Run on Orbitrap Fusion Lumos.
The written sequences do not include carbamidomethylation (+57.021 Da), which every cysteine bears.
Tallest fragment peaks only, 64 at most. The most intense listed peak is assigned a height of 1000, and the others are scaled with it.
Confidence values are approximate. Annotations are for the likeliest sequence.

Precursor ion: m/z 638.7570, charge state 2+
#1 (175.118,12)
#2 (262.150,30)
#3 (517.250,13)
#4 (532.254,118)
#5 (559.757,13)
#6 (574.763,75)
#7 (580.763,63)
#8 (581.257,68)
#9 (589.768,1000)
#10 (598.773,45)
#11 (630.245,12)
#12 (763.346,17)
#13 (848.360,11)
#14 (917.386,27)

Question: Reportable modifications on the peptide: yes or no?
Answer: Yes, the peptide has phosphorylation on S9.

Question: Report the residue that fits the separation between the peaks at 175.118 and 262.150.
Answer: That is a gap of 87.032, so it matches serine (S) (residue mass 87.032).

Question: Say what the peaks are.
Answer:
175.118 → y1
262.150 → y2
532.254 → y10-H3PO4++
581.257 → y10++
589.768 → prec-H3PO4++
630.245 → prec-NH3++
763.346 → y7-H3PO4
848.360 → b8
917.386 → b9-H3PO4

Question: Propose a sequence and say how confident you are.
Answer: DSGRFGNNS[Phospho]SR
How sure: 0.90
Could also be: DSGRFGNNSS[Phospho]R, probability 0.05

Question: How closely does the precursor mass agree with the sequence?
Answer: Since the calculated m/z is 638.7569, the error works out to +0.1 ppm.

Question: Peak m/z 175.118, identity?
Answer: The ion observed at m/z 175.118 is y1. It represents the last residue (R), charge 1+.

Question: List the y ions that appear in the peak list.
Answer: y1, y2 and y10.